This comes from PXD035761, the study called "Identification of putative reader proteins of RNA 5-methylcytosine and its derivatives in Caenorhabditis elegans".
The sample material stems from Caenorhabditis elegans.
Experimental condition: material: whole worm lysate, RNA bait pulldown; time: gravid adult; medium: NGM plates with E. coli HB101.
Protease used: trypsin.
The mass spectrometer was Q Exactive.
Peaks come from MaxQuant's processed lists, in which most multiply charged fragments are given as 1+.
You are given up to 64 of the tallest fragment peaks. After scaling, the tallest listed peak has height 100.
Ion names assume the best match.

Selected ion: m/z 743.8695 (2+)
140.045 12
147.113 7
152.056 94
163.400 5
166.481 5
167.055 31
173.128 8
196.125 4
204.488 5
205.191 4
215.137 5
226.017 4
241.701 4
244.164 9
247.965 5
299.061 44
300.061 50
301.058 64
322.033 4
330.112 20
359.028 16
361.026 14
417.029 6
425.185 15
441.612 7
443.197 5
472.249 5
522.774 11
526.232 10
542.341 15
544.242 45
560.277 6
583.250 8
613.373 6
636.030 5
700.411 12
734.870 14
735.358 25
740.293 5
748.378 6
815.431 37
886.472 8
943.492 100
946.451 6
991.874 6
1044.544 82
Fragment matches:
147.113 → y1
244.164 → y2
542.341 → y5
613.373 → y6
700.411 → y7
815.431 → y8
886.472 → y9
943.492 → y10
472.249 → y10^2
1044.544 → y11
522.774 → y11^2
330.112 → b3
443.197 → b4
544.242 → b5
425.185 → b4-18
526.232 → b5-18
583.250 → b6-18
734.870 → parent-18^2
735.358 → parent-17^2
215.137 → internal LT
Best candidate: C(+39.99)VSLTGADSAAARPK 70%